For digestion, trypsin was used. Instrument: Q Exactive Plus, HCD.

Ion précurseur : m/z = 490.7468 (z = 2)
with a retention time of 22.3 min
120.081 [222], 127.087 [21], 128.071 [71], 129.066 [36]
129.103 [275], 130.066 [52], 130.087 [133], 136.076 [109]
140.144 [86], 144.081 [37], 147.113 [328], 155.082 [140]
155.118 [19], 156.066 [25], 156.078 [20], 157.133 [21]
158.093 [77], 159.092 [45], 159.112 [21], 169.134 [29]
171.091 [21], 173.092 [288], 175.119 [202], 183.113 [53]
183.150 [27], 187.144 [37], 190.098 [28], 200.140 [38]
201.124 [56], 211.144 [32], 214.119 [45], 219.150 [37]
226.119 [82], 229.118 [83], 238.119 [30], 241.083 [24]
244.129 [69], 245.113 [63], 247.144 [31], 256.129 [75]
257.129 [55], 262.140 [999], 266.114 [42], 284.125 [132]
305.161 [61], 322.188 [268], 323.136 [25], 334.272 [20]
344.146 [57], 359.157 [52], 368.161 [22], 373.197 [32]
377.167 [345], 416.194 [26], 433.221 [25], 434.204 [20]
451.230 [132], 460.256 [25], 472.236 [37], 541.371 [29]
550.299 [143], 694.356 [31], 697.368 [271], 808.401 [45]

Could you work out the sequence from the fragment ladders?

Neutral mass 979.479 Da (precursor m/z 490.7468, 2+).

From a start of water plus a proton (19.018), the y ions read from the C-terminal end:
y1 175.119: +156.101 = R
y2 322.188: +147.069 = F
y3 451.230: +129.042 = E
y4 550.299: +99.069 = V
y5 697.368: +147.069 = F
What is left from the last y ion to MH+: 283.12 = possibly P + W

b ladder from the N-terminus, baseline proton = 1.007:
b1 156.066: +155.059 = E with the terminal +26.02
b2 284.125: +128.059 = Q

The sequence assigned to this spectrum is [Delta:H(2)C(2)]-EQFVEFR, and its computed mass is 979.476 Da.

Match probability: 0.90
Marked peaks: 175.119 [y1 +R], 322.188 [y2 +F], 451.230 [y3 +E], 550.299 [y4 +V], 697.368 [y5 +F], 156.066 [b1 +[Delta:H(2)C(2)]-E], 284.125 [b2 +Q], 158.093 [y1-NH3], 305.161 [y2-NH3], 433.221 [y3-H2O], 434.204 [y3-NH3], 808.401 [y6-NH3], 266.114 [b2-H2O], 128.071 [a1], 256.129 [a2], 120.081 [Imm-F]